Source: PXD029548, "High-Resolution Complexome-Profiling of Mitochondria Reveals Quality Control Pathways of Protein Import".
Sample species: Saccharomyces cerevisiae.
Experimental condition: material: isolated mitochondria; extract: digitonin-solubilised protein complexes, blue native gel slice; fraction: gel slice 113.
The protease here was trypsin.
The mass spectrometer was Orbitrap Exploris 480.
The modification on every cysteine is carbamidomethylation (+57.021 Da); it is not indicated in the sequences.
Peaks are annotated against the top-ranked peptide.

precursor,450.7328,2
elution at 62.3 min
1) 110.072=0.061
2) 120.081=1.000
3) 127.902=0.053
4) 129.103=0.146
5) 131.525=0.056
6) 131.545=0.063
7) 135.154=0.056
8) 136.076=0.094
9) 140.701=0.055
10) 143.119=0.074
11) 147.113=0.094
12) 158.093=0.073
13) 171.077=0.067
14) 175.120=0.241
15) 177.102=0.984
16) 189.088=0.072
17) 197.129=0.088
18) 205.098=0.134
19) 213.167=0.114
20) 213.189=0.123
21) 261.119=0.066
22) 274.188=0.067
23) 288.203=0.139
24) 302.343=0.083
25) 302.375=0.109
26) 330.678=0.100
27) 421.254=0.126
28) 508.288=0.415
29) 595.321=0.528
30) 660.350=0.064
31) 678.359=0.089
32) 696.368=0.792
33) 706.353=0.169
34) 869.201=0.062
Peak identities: y_1 +R at 175.120, y_2 +V at 274.188, y_3 +F at 421.254, y_4 +S at 508.288, y_5 +S at 595.321, y_6 +T at 696.368, b_2 +GF at 205.098, y_1-NH3 at 158.093, y_6-H2O at 678.359, a_2 at 177.102, int. TS-H2O at 171.077, int. TS at 189.088, immonium F at 120.081
Sequences that fit: {"GFTSSFVR": 0.99}
Modified residues: none
Precursor error: +1.0 ppm
Protein match: Mitochondrial import receptor subunit TOM22 (TOM22, P49334)
Observed mass: 899.451 Da
Termini: one end was not made by the enzyme
Residues the ladder does not order: G1-F2